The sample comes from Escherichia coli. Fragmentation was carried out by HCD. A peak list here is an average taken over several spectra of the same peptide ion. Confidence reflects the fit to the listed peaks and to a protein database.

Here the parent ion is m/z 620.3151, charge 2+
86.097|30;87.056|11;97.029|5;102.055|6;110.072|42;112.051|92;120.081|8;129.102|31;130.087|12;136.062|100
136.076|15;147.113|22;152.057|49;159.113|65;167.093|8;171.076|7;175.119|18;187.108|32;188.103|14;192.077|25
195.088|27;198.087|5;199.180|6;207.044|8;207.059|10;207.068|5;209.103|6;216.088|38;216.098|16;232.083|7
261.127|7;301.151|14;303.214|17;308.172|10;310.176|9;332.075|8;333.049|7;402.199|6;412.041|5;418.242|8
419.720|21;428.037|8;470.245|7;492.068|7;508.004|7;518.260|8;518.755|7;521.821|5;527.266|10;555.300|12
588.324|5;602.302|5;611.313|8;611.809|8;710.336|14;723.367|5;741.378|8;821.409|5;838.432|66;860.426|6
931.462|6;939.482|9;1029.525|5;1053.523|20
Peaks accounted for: 87.056 is immonium N; 110.072 is immonium H; 129.102 is y1-H2O; 130.087 is y1-NH3; 147.113 is y1; 159.113 is a2; 187.108 is b2; 301.151 is b3; 303.214 is y2; 402.199 is b4; 418.242 is y3; 419.720 is y6^2; 470.245 is y7^2; 518.260 is y8-H2O^2; 518.755 is y8-NH3^2; 527.266 is y8^2; 555.300 is y4; 611.313 is parent-H2O^2; 611.809 is parent-H2O^2+i; 723.367 is y5-H2O; 741.378 is y5; 821.409 is y6-NH3; 838.432 is y6; 939.482 is y7; 1053.523 is y8
Candidate: SVNTPWHDRK (99%)
Modifications: none
Residues whose order the peaks leave open: S1-V2